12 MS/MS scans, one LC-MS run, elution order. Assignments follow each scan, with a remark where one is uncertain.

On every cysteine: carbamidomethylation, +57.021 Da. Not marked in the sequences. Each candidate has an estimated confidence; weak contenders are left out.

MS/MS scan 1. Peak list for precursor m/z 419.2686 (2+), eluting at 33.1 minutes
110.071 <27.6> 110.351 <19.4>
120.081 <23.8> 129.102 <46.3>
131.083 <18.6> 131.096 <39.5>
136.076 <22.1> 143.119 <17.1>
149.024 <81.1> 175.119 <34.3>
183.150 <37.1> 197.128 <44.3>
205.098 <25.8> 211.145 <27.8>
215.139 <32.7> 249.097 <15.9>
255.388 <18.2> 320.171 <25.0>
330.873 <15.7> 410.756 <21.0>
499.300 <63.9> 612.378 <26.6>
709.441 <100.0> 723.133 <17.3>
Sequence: KPLPQVR
P(correct): 90%
Alternatives: -
Backbone bonds with an ion: 4 of 6; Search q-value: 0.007; Protein's organism: Physcomitrium patens; Precursor neutral mass: 836.523 Da; Order taken from the database: P4-V6
Annotated peaks:
175.119: y1
410.756: precursor-NH3²⁺
499.300: y4
612.378: y5
709.441: y6

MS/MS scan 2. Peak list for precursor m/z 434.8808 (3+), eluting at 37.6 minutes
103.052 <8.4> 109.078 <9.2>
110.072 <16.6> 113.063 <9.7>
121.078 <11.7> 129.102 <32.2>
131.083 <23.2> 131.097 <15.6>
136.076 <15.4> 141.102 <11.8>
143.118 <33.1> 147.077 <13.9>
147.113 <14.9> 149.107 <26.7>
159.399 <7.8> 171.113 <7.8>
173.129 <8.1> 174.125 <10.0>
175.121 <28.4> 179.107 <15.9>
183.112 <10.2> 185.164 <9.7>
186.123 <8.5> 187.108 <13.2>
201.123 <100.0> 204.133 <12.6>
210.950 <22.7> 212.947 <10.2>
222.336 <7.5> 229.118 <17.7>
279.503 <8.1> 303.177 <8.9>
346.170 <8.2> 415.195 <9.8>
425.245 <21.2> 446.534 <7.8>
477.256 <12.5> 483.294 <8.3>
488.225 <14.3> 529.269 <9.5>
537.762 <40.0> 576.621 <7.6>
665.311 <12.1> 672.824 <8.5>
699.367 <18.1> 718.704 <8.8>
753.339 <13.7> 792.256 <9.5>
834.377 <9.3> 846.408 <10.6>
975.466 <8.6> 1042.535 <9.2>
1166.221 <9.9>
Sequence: DLVEQDRNEGK
P(correct): 99%
Alternatives: -
Backbone bonds with an ion: 5 of 10; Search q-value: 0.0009; Protein's organism: Physcomitrium patens; Precursor neutral mass: 1301.621 Da; Order taken from the database: D1-L2, Q5-E9
Annotated peaks:
129.102: y1-H2O
147.113: y1
186.123: y2-H2O
187.108: y2-NH3
201.123: a2
204.133: y2
229.118: b2
415.195: y7-NH3²⁺
488.225: y8²⁺
537.762: y9²⁺
846.408: y7

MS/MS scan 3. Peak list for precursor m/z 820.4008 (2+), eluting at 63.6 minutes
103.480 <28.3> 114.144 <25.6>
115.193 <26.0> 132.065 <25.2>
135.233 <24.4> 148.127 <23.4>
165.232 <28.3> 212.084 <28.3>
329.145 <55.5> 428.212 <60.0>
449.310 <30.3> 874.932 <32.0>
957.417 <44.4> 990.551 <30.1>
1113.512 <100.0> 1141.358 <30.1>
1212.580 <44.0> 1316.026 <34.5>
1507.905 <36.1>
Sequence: AGAEVVGVSGDTPESHK
P(correct): 90%
Alternatives: -
Backbone bonds with an ion: 4 of 16; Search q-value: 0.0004; Protein's organism: Physcomitrium patens; Precursor neutral mass: 1638.787 Da; Order taken from the database: A1-E4, G7-V8, S9-K17
Annotated peaks:
329.145: b4
428.212: b5
957.417: y9
1113.512: y11
1212.580: y12

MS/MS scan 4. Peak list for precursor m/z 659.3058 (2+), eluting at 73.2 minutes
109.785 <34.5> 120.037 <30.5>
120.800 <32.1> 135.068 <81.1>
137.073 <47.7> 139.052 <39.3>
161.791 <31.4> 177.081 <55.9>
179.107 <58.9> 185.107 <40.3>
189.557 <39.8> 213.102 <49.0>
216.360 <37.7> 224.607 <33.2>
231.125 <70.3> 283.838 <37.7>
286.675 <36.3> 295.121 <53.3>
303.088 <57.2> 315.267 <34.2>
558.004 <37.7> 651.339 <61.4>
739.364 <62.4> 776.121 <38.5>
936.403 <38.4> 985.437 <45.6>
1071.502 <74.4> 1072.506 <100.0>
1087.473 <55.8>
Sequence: not identified
Precursor neutral mass: 1316.597 Da

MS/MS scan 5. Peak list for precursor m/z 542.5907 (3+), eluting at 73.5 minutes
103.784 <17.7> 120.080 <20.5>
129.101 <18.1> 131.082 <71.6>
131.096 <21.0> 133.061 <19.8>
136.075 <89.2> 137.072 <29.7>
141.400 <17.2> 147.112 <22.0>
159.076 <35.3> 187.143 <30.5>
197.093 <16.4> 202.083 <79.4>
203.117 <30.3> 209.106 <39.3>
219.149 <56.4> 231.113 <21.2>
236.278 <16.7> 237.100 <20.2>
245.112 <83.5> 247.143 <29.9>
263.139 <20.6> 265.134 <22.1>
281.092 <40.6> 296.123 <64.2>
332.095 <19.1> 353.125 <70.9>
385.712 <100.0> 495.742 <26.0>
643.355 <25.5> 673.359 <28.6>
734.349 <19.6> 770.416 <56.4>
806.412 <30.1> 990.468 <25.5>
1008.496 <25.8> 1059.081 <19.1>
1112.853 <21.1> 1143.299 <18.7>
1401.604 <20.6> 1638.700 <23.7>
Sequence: SAASYRADEWDINK
P(correct): 45%
Alternatives: SSGSDSIWYGADRPK (confidence 20%)
Precursor neutral mass: 1624.750 Da
Annotated peaks (first sequence):
129.101: y1-H2O
131.082: y2²⁺
136.075: Imm-Y
147.112: y1
159.076: b2
734.349: y12²⁺
990.468: y8

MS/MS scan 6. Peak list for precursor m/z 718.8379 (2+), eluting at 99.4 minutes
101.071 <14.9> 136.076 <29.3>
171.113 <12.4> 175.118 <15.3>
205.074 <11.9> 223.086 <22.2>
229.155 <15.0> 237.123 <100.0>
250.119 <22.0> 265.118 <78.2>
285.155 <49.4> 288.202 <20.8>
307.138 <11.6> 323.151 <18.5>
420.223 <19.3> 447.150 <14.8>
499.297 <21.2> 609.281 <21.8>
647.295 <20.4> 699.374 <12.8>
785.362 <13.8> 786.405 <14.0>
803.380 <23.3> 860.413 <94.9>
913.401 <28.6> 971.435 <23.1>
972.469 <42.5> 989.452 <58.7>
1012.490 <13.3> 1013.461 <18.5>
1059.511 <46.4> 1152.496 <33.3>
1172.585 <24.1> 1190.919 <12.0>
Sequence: LGNYEGGVDDEIR
P(correct): 99%
Alternatives: -
Backbone bonds with an ion: 8 of 12; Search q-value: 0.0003; Protein's organism: Physcomitrium patens; Precursor neutral mass: 1435.661 Da; Order taken from the database: L1-G2, G7-V8, D9-E11
Annotated peaks:
136.076: Imm-Y
171.113: b2
175.118: y1
285.155: b3
288.202: y2
647.295: y5
803.380: y7
860.413: y8
971.435: y9-H2O
989.452: y9
Likely interfering peptide: TYLSGESAEGPIGR (2+, m/z 718.86): b2 265.118, y5 499.297, y7 699.374, y8 786.405, y10 972.469, y11 1059.511, y12 1172.585

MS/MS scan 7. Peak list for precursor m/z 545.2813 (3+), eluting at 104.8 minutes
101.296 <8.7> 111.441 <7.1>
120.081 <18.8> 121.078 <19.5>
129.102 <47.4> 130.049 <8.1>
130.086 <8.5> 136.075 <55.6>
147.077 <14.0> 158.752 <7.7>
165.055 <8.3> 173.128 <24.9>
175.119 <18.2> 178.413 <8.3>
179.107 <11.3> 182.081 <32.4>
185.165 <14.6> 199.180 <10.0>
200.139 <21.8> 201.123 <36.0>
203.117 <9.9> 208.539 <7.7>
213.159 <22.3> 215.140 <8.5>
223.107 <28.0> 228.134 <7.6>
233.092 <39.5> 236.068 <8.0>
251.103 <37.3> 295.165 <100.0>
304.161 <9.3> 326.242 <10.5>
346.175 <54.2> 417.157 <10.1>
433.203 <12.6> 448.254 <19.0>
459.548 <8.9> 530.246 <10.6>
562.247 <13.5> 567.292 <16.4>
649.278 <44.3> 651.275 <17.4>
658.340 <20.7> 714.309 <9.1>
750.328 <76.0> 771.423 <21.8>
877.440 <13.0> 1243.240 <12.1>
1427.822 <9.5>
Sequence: LKDSVDLLTSEEER
P(correct): 99%
Alternatives: -
Backbone bonds with an ion: 8 of 13; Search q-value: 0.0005; Precursor neutral mass: 1632.822 Da; Order taken from the database: L1-D6
Annotated peaks:
175.119: y1
304.161: y2
433.203: y3
562.247: y4
649.278: y5
658.340: b6
750.328: y6
771.423: b7

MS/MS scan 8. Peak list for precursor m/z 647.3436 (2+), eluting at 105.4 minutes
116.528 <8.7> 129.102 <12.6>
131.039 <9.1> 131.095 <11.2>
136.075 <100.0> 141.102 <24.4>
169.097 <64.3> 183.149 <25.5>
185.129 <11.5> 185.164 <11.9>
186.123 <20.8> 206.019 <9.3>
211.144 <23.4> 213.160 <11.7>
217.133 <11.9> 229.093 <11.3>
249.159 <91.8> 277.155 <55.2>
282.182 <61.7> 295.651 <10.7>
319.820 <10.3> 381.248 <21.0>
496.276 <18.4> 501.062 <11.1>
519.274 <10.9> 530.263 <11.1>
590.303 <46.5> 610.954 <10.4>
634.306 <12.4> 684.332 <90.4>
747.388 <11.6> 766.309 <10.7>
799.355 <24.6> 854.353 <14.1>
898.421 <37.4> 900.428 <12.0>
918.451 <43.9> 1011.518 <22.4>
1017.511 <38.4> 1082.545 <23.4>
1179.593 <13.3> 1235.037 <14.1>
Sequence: no reliable match
Precursor neutral mass: 1292.673 Da

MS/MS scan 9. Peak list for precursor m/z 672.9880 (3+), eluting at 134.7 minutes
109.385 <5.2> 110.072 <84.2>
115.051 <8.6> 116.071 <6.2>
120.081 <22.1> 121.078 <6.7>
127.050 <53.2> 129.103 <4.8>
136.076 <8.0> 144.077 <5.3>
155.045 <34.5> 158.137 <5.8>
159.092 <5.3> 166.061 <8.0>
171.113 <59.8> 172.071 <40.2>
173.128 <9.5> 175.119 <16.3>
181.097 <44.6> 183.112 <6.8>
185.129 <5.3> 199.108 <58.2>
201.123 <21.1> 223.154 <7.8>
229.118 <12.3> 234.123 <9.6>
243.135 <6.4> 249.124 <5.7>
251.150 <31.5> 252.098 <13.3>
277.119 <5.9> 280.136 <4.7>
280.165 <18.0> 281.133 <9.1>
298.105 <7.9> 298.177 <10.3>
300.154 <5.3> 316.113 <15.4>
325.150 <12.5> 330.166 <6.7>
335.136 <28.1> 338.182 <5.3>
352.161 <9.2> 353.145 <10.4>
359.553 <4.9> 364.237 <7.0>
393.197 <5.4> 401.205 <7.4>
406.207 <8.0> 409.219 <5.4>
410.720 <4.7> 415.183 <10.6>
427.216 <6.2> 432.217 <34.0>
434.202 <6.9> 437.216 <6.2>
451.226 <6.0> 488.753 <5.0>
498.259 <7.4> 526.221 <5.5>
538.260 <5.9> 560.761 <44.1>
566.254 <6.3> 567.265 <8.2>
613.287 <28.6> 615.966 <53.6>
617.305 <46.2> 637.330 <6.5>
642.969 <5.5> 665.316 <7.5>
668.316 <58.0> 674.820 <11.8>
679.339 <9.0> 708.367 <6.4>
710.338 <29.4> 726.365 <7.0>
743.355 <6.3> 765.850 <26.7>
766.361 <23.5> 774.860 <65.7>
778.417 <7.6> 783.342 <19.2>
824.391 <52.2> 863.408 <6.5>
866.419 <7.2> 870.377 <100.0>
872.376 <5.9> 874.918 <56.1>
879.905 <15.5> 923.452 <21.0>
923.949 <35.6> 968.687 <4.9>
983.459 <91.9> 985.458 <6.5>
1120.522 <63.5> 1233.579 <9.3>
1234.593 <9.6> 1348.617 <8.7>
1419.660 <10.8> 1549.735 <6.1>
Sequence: GNPTVEADIHLSDGSWYR
P(correct): 99%
Alternatives: -
Backbone bonds with an ion: 14 of 17; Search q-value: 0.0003; Protein's organism: Physcomitrium patens; Precursor neutral mass: 2015.942 Da; Order taken from the database: G1-N2, G14-W16
Annotated peaks:
110.072: Imm-H
136.076: Imm-Y
144.077: a2
155.045: b2-NH3
159.092: Imm-W
171.113: PT-CO internal
172.071: b2
173.128: TV-CO internal
175.119: y1
181.097: PT-H2O internal
183.112: TV-H2O internal
199.108: PT internal
201.123: TV internal
223.154: IH-CO internal
229.118: VE internal
251.150: IH internal
252.098: b3-NH3
280.165: PTV-H2O internal
298.105: EAD-H2O internal
298.177: PTV internal
300.154: VEA internal
316.113: EAD internal
330.166: TVE internal
338.182: y2
352.161: b4-H2O
353.145: b4-NH3
364.237: IHL internal
401.205: TVEA internal
415.183: VEAD internal
427.216: PTVE internal
437.216: ADIH internal
451.226: b5-H2O
498.259: PTVEA internal
560.761: y9²⁺
613.287: PTVEAD internal
615.966: y16³⁺
617.305: y10²⁺
668.316: y5
674.820: y11²⁺
710.338: y12²⁺
765.850: y13-H2O²⁺
774.860: y13²⁺
783.342: y6
824.391: y14²⁺
870.377: y7
874.918: y15²⁺
923.452: y16²⁺
923.949: y16²⁺+i
983.459: y8
1120.522: y9
1234.593: b12
1348.617: y11
1419.660: y12

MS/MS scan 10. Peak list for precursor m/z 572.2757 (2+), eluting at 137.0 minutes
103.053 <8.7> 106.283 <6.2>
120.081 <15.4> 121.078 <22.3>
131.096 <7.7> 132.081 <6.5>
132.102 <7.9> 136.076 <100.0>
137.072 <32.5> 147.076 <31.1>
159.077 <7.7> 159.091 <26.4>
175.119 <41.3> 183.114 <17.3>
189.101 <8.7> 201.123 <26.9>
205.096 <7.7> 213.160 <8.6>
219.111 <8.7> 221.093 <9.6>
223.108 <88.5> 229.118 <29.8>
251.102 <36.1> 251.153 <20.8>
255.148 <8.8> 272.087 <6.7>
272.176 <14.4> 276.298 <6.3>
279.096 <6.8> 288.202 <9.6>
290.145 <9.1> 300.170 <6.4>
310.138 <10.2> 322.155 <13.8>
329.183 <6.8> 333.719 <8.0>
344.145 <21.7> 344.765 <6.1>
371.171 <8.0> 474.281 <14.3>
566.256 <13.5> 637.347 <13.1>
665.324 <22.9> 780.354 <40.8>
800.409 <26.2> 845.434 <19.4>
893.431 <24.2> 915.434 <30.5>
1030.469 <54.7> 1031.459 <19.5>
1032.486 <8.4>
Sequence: IDDYYWIR
P(correct): 99%
Alternatives: -
Backbone bonds with an ion: 7 of 7; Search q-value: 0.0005; Protein's organism: Physcomitrium patens; Precursor neutral mass: 1142.537 Da; Order taken from the database: none
Annotated peaks:
136.076: Imm-Y
159.091: Imm-W
175.119: y1
201.123: a2
229.118: b2
288.202: y2
344.145: b3
474.281: y3
637.347: y4
800.409: y5
915.434: y6
1030.469: y7

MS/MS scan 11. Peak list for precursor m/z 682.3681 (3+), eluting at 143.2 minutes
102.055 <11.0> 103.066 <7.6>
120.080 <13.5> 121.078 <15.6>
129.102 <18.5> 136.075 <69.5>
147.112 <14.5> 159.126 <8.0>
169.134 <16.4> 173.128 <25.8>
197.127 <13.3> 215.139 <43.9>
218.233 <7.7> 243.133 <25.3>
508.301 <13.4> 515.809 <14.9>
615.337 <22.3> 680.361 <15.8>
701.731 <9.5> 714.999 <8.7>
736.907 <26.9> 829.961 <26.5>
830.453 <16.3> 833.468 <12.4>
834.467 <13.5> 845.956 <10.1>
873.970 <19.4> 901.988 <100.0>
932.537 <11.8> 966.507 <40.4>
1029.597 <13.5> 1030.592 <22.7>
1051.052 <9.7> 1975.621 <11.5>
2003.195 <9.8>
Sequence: IEGSSVLSAADREELSIIR
P(correct): 90%
Alternatives: -
Backbone bonds with an ion: 6 of 18; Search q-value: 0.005; Protein's organism: Physcomitrium patens; Precursor neutral mass: 2044.082 Da; Order taken from the database: G3-S4, S5-V6, S8-D11, R12-R19
Annotated peaks:
102.055: Imm-E
215.139: a2
243.133: b2
508.301: y8²⁺
680.361: y12²⁺
736.907: y13²⁺
829.961: y15²⁺
901.988: y17²⁺
966.507: y18²⁺

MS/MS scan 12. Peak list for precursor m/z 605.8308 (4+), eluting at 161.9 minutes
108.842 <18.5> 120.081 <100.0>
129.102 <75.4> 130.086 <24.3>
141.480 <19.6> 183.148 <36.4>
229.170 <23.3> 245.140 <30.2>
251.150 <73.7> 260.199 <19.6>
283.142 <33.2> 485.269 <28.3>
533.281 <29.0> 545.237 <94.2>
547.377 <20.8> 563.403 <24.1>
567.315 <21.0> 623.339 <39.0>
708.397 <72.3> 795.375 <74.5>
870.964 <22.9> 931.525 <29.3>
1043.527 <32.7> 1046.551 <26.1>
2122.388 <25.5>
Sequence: LHPGGAFDPLGLAKDPDQFALLK
P(correct): 90%
Alternatives: -
Backbone bonds with an ion: 8 of 22; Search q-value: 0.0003; Precursor neutral mass: 2419.294 Da; Order taken from the database: L1-H2, P3-A6, F7-D8, P9-L10, G11-L12, A13-K14, P16-L21, L22-K23
Annotated peaks:
120.081: Imm-F
129.102: y1-H2O
130.086: y1-NH3
251.150: b2
260.199: y2
283.142: PGGA internal
533.281: b6
545.237: PGGAFD internal
623.339: y11²⁺
708.397: y13²⁺
795.375: b8
931.525: y8
1046.551: y9

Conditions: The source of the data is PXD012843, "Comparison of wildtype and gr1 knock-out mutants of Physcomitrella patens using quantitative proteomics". Sampled organism(s): Physcomitrium patens. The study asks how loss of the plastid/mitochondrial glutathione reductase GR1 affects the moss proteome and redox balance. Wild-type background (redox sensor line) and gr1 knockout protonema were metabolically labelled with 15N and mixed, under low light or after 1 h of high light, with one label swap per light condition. The peptides result from digestion with trypsin. Fragmentation was carried out by HCD, with Q Exactive as the instrument.